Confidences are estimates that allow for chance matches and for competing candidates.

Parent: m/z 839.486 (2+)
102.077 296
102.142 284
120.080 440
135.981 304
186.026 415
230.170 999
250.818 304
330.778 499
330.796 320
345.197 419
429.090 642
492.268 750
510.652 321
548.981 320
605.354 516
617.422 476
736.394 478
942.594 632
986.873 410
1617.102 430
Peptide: [TMT6plex]-DFIMPLDLGAK[TMT6plex] - 0.99
From protein: D-2-hydroxyglutarate dehydrogenase, mitochondrial (D2hgdh, P84850); Position in protein: 199-209; Species: Rattus norvegicus; Measured neutral mass: 1676.957 Da
Peak labels:
  230.170 intact tag
  492.268 b2
  942.594 y7
  605.354 b3
  736.394 b4
  617.422 y4
  120.080 imm(F)
  345.197 b1

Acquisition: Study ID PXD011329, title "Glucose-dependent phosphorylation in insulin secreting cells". The biological source of the sample is Rattus norvegicus. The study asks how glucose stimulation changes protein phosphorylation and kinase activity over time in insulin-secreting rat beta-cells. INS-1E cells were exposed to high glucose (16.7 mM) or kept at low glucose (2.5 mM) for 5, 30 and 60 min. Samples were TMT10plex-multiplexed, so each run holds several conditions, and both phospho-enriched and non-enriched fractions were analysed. Experimental condition: strain: INS-1E; material: cell lysate; medium: Krebs-Ringer bicarbonate HEPES buffer; multiplexed conditions: high glucose 16.7 mM and low glucose 2.5 mM at 5, 30 and 60 min. Cleaved with trypsin. Instrument for these spectra: LTQ Orbitrap Elite.